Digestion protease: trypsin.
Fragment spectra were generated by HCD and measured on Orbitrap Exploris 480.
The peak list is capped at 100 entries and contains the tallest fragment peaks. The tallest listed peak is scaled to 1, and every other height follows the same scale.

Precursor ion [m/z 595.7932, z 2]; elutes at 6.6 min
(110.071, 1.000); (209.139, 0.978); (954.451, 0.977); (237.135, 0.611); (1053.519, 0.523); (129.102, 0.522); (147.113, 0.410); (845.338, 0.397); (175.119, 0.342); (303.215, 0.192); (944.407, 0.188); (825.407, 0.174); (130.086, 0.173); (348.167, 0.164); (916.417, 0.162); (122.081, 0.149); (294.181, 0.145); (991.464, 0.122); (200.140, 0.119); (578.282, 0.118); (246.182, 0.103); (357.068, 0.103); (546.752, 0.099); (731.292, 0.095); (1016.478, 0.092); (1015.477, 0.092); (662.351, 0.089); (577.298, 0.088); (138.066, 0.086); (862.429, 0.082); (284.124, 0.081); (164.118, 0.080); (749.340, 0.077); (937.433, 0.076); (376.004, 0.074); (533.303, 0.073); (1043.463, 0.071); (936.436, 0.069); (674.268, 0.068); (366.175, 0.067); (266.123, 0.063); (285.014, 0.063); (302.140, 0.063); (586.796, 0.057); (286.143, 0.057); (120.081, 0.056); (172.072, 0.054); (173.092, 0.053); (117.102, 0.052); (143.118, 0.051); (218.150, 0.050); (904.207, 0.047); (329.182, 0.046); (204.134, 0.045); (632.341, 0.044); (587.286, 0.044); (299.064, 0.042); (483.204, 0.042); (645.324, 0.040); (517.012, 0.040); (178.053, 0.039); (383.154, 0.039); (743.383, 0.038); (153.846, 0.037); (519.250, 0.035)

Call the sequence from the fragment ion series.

With m/z 595.7932 and charge 2+, the precursor has a neutral mass of 1189.572 Da.

With water plus a proton (19.018) as the starting point, the y ladder from the C-terminus reads:
y1 175.119: +156.101 = R
y2 303.215: +128.096 = K
y4 533.303: +230.088 = perhaps E + T (order unknown)
y5 662.351: +129.048 = E
y6 825.407: +163.056 = Y
y7 954.451: +129.044 = E
y8 1053.519: +99.068 = V
Between the last y ion and the whole peptide (MH+): 137.06 = H

With a proton (1.007) as the starting point, the b ladder from the N-terminus reads:
b2 237.135: +236.128 = perhaps H + V (order unknown)
b3 366.175: +129.040 = E
b 1016.478: +650.303 = an open gap
From the end of the b ladder to the whole peptide (MH+, less water): 156.09 = R

Result: HVEYE[gap 230.088]KR, incomplete where a mass is shown.

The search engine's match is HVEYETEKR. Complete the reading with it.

230.088 = TE (calculated 230.090)
Calculated mass 1189.573 Da; observed 1189.572 Da.

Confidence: 0.99
Assigned peaks: 175.119 is y1, 303.215 is y2, 533.303 is y4, 662.351 is y5, 825.407 is y6, 954.451 is y7, 1053.519 is y8, 237.135 is b2, 366.175 is b3, 1016.478 is b8, 645.324 is y5-17, 936.436 is y7-18, 937.433 is y7-17, 348.167 is b3-18, 209.139 is a2, 586.796 is precursor-18^2, 587.286 is precursor-17^2, 110.071 is Imm-H